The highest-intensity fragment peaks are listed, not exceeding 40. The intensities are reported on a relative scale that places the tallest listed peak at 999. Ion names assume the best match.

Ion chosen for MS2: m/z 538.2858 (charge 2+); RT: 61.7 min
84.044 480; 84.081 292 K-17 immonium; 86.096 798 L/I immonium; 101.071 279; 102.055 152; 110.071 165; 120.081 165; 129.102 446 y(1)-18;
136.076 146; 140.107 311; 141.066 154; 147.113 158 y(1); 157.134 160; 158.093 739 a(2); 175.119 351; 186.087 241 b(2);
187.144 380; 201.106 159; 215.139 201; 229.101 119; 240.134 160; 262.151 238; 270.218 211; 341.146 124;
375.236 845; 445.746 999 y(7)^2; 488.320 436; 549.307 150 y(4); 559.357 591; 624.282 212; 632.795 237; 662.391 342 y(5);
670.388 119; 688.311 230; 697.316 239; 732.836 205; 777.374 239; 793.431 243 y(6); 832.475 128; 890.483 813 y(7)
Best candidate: NAPMLK(prop)SMK
Estimated probability: 85%
Lower-ranked matches: none
Modifications: propionylation on K6
Molecular formula: C46H82N12O13S2
Calculated mass: 1074.5566 Da
Share of listed intensity explained: 41%
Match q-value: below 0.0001
Protein's organism: Homo sapiens

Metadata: Organisms in this study: Escherichia coli and Homo sapiens. Conditions of this sample: strain: A549; material: cells; treatment: 4% formaldehyde fixation; dose: 1 mM labeling reagent; time: 30 min labeling; medium: Ham's F-12K with 10% FBS. Enzyme: trypsin. Measured on Orbitrap Eclipse (HCD).